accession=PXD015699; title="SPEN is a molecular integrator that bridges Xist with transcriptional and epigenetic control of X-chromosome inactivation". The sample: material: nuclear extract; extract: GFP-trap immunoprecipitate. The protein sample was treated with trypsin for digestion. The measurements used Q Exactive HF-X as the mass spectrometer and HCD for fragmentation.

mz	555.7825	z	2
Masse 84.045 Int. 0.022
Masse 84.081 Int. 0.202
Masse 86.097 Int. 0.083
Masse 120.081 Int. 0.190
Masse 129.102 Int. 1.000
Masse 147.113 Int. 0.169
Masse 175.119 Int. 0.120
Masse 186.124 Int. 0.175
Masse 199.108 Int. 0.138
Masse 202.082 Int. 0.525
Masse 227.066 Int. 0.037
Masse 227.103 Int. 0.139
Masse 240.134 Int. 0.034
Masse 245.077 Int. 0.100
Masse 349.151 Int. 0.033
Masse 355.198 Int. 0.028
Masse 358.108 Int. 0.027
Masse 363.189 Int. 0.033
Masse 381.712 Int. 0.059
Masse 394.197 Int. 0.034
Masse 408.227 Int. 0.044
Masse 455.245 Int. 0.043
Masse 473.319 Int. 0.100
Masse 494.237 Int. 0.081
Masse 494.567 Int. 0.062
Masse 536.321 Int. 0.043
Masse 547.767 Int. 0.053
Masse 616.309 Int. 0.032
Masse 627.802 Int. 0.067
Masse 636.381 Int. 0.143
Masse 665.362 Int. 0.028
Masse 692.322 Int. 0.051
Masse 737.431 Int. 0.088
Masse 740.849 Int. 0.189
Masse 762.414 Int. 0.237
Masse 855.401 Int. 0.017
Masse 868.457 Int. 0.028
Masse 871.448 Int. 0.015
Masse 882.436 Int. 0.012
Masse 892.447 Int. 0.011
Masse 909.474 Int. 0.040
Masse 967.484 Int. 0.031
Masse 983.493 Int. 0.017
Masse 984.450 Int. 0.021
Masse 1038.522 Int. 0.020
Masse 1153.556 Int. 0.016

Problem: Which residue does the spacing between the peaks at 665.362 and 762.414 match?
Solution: The gap is 97.052, which matches proline (P), residue mass 97.053.

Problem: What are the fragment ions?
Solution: 147.11 y1 | 408.23 y3 | 536.32 y4 | 665.36 y5 | 762.41 y6 | 381.71 y6^2+ | 455.25 y7^2+ | 202.08 b2 | 349.15 b3 | 129.10 y1-H2O | 355.20 int PEK | 616.31 int PEKNF | 84.05 imm E-H2O | 84.08 imm K-NH3 | 120.08 imm F

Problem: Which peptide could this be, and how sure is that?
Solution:
#1 SNFPEKNFK (prob. 99%)